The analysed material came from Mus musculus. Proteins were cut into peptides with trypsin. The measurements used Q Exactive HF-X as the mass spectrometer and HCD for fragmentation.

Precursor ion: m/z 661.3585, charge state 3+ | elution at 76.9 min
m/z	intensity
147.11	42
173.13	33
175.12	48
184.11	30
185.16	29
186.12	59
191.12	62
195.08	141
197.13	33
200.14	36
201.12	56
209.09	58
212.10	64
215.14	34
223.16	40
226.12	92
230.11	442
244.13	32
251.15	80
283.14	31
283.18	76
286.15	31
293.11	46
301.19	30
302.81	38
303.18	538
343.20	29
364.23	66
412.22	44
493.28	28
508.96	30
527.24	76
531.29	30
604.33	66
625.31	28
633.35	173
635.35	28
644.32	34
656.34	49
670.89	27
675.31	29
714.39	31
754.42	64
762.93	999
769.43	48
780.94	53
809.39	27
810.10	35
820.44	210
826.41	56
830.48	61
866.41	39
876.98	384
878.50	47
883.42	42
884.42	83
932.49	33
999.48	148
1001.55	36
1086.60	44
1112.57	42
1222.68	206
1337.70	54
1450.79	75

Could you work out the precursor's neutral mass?
1981.054 Da, obtained as 3 × (m/z − 1.00728).

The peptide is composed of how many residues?
17 amino acid residues.

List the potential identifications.
* TQIDPSALVQRLELDQR (almost certain)

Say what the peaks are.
{"y13++": 762.93, "y2": 303.18, "b2": 230.11, "y15++": 876.98, "y14++": 820.44, "b2-H2O": 212.10, "y13-NH3++": 754.42, "y1": 175.12, "y16-NH3++": 932.49, "y12++": 714.39, "y2-NH3": 286.15, "y4": 531.29, "b3": 343.20, "y11++": 670.89}

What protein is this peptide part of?
Ribosome biogenesis protein SLX9 homolog (Slx9, P58468), residues 59 to 75.

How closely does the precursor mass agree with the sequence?
By calculation the m/z is 661.3604, which means an error of -2.8 ppm.

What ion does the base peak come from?
At m/z 762.93 the ion is y13++, which denotes the last 13 residues (PSALVQRLELDQR), charge 2+.

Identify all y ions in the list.
y1, y2, y4, y11, y12, y13, y14 and y15.